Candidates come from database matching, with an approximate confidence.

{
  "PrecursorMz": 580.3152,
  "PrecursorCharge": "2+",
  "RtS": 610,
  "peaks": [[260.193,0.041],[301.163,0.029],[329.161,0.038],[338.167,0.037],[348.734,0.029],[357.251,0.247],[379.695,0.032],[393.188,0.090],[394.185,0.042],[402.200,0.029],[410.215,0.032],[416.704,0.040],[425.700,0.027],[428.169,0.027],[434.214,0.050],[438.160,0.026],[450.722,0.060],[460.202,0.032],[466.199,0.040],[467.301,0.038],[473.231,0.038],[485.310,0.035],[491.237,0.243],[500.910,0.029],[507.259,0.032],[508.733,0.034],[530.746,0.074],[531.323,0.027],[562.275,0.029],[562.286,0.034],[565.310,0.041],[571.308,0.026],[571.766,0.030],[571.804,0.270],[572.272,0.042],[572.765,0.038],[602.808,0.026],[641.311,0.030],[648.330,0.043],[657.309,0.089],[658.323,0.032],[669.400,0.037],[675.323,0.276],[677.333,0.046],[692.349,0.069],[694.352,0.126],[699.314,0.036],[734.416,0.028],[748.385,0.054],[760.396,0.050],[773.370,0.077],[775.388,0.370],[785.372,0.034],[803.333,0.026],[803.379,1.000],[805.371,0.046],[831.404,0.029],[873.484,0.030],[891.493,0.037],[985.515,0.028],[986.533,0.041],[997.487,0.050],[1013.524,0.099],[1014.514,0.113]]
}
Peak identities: 260.193 y2, 329.161 b6-18(2+), 338.167 b6(2+), 357.251 y3, 393.188 b7-18(2+), 402.200 b7(2+), 434.214 b3, 450.722 b8(2+), 467.301 y4-18, 473.231 b4-18, 485.310 y4, 491.237 b4, 507.259 b9(2+), 571.308 p-18(2+), 571.804 p-17(2+), 657.309 b6-18, 669.400 y6, 675.323 b6, 775.388 a7, 785.372 b7-18, 803.379 b7, 985.515 y9-18, 1013.524 b9
ID: RNYGPSQPLK
Probability correct: 99%
Molecular formula: C51H82N16O15 | Calculated mass: 1158.6146 Da | Mass error: +1.1 ppm | Share of listed intensity explained: 65% | Bonds covered: 6 of 9 | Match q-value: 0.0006 | Precursor neutral mass: 1158.616 Da

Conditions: Taxon: Adineta vaga. Experimental condition: material: whole animal soluble protein extract. Proteolytic enzyme: trypsin. Spectra were acquired on timsTOF Pro.